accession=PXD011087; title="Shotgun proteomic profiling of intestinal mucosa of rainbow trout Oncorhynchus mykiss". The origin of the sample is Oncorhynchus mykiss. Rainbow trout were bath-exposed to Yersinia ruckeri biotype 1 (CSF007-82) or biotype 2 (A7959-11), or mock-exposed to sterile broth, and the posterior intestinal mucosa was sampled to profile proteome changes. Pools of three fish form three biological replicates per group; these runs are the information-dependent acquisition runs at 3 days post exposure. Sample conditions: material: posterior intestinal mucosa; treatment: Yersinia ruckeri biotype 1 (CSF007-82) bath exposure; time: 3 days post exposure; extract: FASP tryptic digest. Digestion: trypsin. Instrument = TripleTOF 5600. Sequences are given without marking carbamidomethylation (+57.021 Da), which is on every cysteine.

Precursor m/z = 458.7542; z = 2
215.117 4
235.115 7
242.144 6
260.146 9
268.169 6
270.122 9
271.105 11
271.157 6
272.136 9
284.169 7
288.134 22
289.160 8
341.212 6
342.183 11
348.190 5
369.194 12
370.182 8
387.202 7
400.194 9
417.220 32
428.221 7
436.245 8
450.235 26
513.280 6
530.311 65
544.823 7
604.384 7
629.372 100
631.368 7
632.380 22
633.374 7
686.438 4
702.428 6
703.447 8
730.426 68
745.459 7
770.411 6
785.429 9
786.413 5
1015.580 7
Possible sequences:
#1 WTVIQNR (0.99)
Chemical formula: C41H65N13O11
Precursor error: +1.3 ppm
Explained intensity: 54%
Bonds covered: 5 of 6
Neutral mass: 915.494 Da
Residues whose order the peaks leave open: N6-R7
Peak annotations: 629.37 y5; 730.43 y6; 417.22 y3; 450.24 precursor-NH3++; 288.13 b2; 369.19 b3-H2O; 270.12 b2-H2O; 400.19 y3-NH3; 272.14 y2-NH3; 289.16 y2; 387.20 b3; 513.28 y4-NH3